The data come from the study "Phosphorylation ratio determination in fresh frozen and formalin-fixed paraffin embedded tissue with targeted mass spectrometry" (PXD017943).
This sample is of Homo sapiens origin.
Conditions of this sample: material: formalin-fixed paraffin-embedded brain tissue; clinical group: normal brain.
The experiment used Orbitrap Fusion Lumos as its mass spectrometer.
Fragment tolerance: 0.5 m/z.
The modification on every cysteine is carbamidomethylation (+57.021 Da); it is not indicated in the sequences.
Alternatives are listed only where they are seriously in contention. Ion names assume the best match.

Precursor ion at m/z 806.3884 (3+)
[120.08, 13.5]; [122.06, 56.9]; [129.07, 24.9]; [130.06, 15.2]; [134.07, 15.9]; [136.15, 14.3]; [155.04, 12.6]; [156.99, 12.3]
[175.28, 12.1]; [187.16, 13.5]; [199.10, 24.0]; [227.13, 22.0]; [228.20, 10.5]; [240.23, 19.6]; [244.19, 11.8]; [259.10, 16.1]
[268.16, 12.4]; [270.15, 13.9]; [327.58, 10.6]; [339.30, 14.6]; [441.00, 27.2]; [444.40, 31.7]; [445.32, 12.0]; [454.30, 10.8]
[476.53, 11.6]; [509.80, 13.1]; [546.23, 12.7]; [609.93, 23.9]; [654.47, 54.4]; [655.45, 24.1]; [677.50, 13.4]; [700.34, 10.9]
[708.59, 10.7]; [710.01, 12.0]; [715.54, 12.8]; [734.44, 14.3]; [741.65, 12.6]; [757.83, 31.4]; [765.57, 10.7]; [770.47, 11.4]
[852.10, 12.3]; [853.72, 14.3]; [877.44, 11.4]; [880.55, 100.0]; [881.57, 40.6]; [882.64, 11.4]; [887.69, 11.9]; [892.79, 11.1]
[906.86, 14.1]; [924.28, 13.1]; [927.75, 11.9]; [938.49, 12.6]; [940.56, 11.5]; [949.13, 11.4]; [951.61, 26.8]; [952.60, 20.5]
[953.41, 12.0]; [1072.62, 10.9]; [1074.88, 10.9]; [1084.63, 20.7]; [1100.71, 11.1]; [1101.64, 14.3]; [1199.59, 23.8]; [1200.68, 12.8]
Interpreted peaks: none made
Candidate: no confident match
Precursor neutral mass: 2416.143 Da